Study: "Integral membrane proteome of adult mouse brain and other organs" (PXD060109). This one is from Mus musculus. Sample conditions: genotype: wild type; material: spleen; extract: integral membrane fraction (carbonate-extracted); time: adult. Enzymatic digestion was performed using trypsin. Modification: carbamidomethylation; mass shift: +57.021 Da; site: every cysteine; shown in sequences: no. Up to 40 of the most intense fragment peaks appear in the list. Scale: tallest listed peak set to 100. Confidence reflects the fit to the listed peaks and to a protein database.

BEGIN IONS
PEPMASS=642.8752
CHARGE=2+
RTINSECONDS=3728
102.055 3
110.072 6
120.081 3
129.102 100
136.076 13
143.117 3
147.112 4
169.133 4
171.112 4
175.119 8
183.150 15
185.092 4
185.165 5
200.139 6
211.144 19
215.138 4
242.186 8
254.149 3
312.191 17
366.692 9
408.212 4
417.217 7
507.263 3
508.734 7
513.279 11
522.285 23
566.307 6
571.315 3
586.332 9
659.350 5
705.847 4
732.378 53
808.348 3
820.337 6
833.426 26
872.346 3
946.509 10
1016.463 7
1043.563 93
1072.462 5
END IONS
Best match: IKPLTPQFQGR, probability 0.99
Theoretical neutral mass: 1283.7350 Da
Bonds covered: 7 of 10
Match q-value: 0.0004
Protein: Integrin alpha-L (Itgal, P24063)
Position in protein: 654-664
Precursor neutral mass: 1283.736 Da
Stretches of unproven order: P6-Q7, F8-G10
Peak identities: 1043.56 = y9; 732.38 = y6; 833.43 = y7; 522.29 = y9^2+; 211.14 = int(PL); 312.19 = int(PLT); 183.15 = int(PL-CO); 513.28 = y9-H2O^2+; 946.51 = y8; 366.69 = y6^2+; 586.33 = y10^2+; 242.19 = b2; 175.12 = y1; 417.22 = y7^2+; 408.21 = y7-H2O^2+; 215.14 = int(LT); 507.26 = y4; 120.08 = imm. F